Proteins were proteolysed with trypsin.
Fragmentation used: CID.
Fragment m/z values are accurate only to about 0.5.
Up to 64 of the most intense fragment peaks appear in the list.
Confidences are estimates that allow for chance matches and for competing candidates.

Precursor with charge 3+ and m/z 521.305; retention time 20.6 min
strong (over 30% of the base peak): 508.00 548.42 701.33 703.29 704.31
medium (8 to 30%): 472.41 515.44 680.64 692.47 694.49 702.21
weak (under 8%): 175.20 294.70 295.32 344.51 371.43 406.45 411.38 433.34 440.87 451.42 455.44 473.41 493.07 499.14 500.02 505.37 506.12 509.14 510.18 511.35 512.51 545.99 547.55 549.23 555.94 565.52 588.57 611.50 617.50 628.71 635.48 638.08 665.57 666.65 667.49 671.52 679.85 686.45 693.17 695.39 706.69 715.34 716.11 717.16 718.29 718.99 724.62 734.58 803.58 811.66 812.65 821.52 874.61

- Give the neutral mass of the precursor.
  (m/z − 1.00728) × 3 = 1560.893 Da.

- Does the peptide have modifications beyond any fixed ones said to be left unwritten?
  Yep: a TMTpro tag on the N-terminus.

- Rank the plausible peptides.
  (tmtpro)-QDSVSLRPSIR, 99%

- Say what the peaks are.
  [(175.20, "y1"), (433.34, "b1"), (472.41, "y4"), (473.41, "y4 isotope"), (508.00, "y9^2"), (515.44, "p-H2O^3"), (545.99, "b7^2"), (548.42, "b2"), (549.23, "b2 isotope"), (565.52, "y10^2"), (617.50, "b3-H2O"), (635.48, "b3"), (638.08, "b9^2"), (694.49, "b10^2"), (734.58, "b4")]

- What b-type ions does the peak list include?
  b1, b2, b3, b4, b7, b9 and b10.

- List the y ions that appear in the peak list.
  y1, y4, y9 and y10.

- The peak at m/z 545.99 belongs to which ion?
  m/z 545.99 corresponds to b7^2, i.e. the first 7 residues (QDSVSLR), charge 2+.